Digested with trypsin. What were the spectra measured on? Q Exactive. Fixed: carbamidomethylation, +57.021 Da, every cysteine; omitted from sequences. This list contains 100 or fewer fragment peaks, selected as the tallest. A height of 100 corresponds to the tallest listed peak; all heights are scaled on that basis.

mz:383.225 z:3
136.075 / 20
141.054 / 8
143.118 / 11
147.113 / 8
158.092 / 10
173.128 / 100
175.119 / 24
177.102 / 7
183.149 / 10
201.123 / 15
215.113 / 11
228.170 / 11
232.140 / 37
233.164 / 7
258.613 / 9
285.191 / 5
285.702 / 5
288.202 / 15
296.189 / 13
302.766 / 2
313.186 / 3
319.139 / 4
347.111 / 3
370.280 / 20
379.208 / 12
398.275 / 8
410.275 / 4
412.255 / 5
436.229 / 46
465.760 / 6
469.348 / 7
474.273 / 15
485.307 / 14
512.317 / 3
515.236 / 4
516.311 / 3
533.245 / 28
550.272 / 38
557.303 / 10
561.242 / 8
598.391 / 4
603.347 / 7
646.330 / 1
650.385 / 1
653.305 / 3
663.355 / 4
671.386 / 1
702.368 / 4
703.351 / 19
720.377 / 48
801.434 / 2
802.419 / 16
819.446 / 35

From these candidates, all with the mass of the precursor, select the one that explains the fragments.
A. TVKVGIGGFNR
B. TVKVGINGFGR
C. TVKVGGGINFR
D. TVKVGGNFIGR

Selected: B, TVKVGINGFGR.

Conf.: 0.99
Marked peaks: 158.092: y1-17, 173.128: a2, 175.119: y1, 201.123: b2, 215.113: y2-17, 228.170: int. VK, 232.140: y2, 285.191: int. KVG, 319.139: int. NGF, 379.208: y3, 398.275: int. KVGI, 410.275: b4-18, 436.229: y4, 465.760: y9-17^2, 474.273: y9^2, 485.307: b5, 533.245: y5-17, 550.272: y5, 598.391: b6, 646.330: y6-17, 663.355: y6, 703.351: y7-17, 720.377: y7, 802.419: y8-17, 819.446: y8